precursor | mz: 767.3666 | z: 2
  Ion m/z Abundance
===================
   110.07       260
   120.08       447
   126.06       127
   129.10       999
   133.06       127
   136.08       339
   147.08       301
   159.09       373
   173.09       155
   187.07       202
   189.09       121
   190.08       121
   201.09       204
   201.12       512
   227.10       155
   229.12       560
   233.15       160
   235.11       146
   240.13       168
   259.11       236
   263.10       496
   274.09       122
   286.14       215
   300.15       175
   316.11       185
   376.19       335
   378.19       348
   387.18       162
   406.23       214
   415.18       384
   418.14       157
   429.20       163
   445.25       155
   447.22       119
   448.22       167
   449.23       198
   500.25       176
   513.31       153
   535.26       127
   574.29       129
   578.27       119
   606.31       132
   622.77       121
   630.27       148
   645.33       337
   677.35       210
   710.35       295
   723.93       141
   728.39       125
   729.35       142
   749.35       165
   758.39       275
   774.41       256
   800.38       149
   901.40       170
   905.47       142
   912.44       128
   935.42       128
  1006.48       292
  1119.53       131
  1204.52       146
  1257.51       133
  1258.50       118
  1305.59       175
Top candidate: VEGEIAEEAAEKATS
Estimated probability: 0.99
Modifications: none; Elemental formula: C63H104N16O28; Monoisotopic mass: 1532.7206 Da; Backbone bonds with an ion: 9 of 14; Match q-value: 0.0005; From protein: Caveolae-associated protein 2 (CAVIN2, O95810); Protein's organism: Homo sapiens; Observed mass: 1532.719 Da
Fragment annotation: 406.23 = y4; 535.26 = y5; 606.31 = y6; 677.35 = y7; 935.42 = y9; 1006.48 = y10; 1119.53 = y11; 229.12 = b2; 286.14 = b3; 415.18 = b4; 189.09 = y2-H2O; 710.35 = b7-H2O; 201.12 = a2; 300.15 = internal GEI; 429.20 = internal EGEI

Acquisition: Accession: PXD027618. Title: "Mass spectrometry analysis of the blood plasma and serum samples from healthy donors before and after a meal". The sample was prepared from Homo sapiens. Healthy donors gave serum before a meal and 3, 5, 7 and 9 h after a meal to follow how microbiota-derived (non-human) peptides in the bloodstream change over time after food intake. Serum peptidomes were searched against a combined human and human-microbiota protein database. Conditions of this sample: material: blood serum; clinical group: healthy; extract: endogenous peptides (below 10 kDa ultrafiltrate, C18 desalted). The peptides went into the measurement without being digested by a protease. The mass spectrometer was Q Exactive HF.